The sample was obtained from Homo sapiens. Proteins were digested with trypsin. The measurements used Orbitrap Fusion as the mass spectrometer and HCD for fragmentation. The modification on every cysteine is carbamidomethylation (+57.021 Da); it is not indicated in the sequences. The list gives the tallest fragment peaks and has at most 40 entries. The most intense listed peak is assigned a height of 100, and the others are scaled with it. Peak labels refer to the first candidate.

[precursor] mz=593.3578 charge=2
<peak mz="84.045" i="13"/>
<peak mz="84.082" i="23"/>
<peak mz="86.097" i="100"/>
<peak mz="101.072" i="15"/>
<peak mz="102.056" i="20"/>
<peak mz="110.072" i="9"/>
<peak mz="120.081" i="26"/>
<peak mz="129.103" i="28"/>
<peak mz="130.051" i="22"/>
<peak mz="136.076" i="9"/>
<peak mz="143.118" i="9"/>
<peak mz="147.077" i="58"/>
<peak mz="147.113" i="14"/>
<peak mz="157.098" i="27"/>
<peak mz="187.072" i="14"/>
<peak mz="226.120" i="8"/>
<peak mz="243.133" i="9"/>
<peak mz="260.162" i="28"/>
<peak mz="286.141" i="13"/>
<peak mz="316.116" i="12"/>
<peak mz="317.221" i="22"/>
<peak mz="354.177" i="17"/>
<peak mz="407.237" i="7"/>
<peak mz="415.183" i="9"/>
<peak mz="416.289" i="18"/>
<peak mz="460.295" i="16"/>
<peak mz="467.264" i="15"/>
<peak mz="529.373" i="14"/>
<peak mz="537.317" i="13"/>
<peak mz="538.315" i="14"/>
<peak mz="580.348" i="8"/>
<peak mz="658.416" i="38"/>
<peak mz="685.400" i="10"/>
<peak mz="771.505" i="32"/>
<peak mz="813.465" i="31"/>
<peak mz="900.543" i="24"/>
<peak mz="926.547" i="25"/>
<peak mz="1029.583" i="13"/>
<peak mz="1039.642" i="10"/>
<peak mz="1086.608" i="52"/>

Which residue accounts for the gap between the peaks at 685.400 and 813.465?
For a gap of 128.065, the match is glutamine (Q), with residue mass 128.059.

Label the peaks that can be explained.
147.077 = y(1)+ | 260.162 = y(2)+ | 460.295 = b(4)+ | 685.400 = b(6)+ | 813.465 = b(7)+ | 407.237 = b(7)++ | 926.547 = b(8)+ | 1039.642 = b(9)+ | 130.051 = y(1)-NH3+ | 243.133 = y(2)-NH3+ | 226.120 = internal PQ | 354.177 = internal PQQ | 467.264 = internal PQQI | 580.348 = internal PQQIL | 84.045 = immonium Q-NH3 | 84.082 = immonium K-NH3 | 86.097 = immonium L/I | 101.072 = immonium Q | 120.081 = immonium F

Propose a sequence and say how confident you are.
KLFAPQQILQ
Assignment confidence: almost certain, 99%

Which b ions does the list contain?
b4, b6, b7, b8 and b9.